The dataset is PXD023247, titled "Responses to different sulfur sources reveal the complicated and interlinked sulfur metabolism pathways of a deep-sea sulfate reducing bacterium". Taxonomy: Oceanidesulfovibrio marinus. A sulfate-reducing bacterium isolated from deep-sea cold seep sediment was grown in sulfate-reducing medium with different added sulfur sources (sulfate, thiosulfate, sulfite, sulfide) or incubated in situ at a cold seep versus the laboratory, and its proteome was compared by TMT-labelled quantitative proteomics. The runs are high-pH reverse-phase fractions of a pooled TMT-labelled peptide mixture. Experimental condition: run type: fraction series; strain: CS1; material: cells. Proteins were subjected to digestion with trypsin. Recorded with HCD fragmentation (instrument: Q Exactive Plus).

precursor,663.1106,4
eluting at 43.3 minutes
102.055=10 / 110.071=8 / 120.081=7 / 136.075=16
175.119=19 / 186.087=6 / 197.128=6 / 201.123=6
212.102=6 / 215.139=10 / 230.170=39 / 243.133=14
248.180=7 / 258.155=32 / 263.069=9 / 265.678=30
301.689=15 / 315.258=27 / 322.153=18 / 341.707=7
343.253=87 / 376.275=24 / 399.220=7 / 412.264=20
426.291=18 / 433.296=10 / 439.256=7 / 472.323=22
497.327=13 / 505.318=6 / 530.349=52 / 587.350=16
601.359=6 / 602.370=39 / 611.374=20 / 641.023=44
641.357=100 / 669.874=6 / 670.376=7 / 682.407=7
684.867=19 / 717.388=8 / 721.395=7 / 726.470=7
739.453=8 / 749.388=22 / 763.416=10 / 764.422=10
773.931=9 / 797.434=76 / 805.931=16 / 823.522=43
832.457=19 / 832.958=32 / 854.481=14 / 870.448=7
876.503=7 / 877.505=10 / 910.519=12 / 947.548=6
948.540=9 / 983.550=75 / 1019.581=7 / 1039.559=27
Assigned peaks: y1 = 376.275, y2 = 433.296, y3 = 530.349, y3^2 = 265.678, y5 = 726.470, y6 = 823.522, y6^2 = 412.264, y10^2 = 684.867, y11^2 = 749.388, y12^2 = 805.931, y13^2 = 870.448, b2 = 426.291, b3 = 497.327, b4 = 611.374, b5 = 682.407, b6 = 797.434, b7 = 910.519, b8 = 1039.559, y11-CH4SO^2 = 717.388, y12-CH4SO^2 = 773.931, imm. E = 102.055, imm. H = 110.071, imm. F = 120.081, cleaved tag = 230.170
Call: (+229.16)-PVANADLEIEFM(+15.99)NHPPVPGK(+229.16) (98%)
PTMs: a TMT 6/10/11-plex tag on the N-terminus, oxidation on M12 and a TMT 6/10/11-plex tag on K20 | Formula: C114[13C]8H191N27[15N]2O34S | Monoisotopic mass: 2648.4038 Da | Mass error: +3.6 ppm | Explained intensity: 40% | Cleavages seen: 14 of 19 | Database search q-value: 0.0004 | Precursor neutral mass: 2648.413 Da | Residues whose order the peaks leave open: P1-V2, F11-H14, P16-V17